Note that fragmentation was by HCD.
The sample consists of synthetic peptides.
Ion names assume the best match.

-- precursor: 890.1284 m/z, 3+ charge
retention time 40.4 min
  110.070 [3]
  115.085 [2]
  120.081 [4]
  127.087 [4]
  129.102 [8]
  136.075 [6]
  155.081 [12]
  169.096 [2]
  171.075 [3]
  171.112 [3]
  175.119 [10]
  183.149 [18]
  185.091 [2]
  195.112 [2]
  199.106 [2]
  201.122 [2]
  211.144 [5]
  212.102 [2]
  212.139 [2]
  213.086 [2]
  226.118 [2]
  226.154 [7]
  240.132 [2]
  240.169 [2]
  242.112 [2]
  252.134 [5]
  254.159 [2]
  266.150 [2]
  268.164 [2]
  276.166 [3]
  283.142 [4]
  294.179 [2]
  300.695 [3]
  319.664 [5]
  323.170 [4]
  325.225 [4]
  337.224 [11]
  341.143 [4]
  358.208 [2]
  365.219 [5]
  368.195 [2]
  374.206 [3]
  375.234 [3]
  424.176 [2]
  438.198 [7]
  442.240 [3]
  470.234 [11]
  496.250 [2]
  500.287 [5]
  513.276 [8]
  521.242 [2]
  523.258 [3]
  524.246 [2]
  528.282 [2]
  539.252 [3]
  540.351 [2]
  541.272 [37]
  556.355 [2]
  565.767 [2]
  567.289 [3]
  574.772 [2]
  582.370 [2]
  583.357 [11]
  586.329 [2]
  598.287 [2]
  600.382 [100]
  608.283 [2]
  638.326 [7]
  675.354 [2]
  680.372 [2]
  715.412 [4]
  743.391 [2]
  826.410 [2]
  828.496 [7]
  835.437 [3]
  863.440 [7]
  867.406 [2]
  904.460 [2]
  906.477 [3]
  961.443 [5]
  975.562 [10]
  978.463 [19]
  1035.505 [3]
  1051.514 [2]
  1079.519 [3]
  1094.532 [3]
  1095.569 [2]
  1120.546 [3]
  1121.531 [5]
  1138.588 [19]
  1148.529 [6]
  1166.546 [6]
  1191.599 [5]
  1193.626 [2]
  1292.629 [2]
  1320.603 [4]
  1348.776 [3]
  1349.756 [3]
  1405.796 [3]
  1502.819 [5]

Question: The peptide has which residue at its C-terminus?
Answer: Arginine, R.

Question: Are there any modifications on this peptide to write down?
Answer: No, none to report.

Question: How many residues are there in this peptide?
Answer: Peptide length = 24 residues.

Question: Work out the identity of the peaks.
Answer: 175.119 -> y1; 276.166 -> y2; 375.234 -> y3; 600.382 -> y5; 300.695 -> y5(2+); 715.412 -> y6; 358.208 -> y6(2+); 828.496 -> y7; 975.562 -> y8; 1348.776 -> y11; 1405.796 -> y12; 1502.819 -> y13; 254.159 -> b2; 470.234 -> b4; 541.272 -> b5; 638.326 -> b6; 319.664 -> b6(2+); 368.195 -> b7(2+); 863.440 -> b8; 978.463 -> b9; 1079.519 -> b10; 1166.546 -> b11; 1320.603 -> b13; 582.370 -> y5-18; 583.357 -> y5-17; 523.258 -> b5-18; 524.246 -> b5-17; 961.443 -> b9-17; 1148.529 -> b11-18; 574.772 -> b11-18(2+); 1138.588 -> b21-18(2+); 442.240 -> a4; 513.276 -> a5; 835.437 -> a8; 1051.514 -> a10; 1292.629 -> a13; 127.087 -> int. PG-28; 155.081 -> int. PG; 169.096 -> int. AP; 183.149 -> int. PI-28; 185.091 -> int. PS; 195.112 -> int. PP; 201.122 -> int. VT; 211.144 -> int. PI; 213.086 -> int. DP; 226.118 -> int. PQ; 226.154 -> int. PK; 242.112 -> int. SPG; 252.134 -> int. PGP; 266.150 -> int. APP; 268.164 -> int. GPI; 323.170 -> int. PPQ; 325.225 -> int. PKV; 341.143 -> int. PQD; 365.219 -> int. PGPI; 374.206 -> int. PIY; 438.198 -> int. PPQD; 528.282 -> int. PGPIY; 539.252 -> int. YFLD; 675.354 -> int. PGPIYF; 120.081 -> F immonium; 136.075 -> Y immonium

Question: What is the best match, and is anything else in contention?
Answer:
1) RPSEAPPQDTSPGPIYFLDPKVTR: confident

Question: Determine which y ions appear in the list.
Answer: y1, y2, y3, y5, y6, y7, y8, y11, y12 and y13.

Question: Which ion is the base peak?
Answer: It is y5 at m/z 600.382: the last 5 residues (PKVTR), charge 1+.

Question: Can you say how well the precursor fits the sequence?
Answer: Referenced to the computed m/z of 890.1292, the error is -0.9 ppm.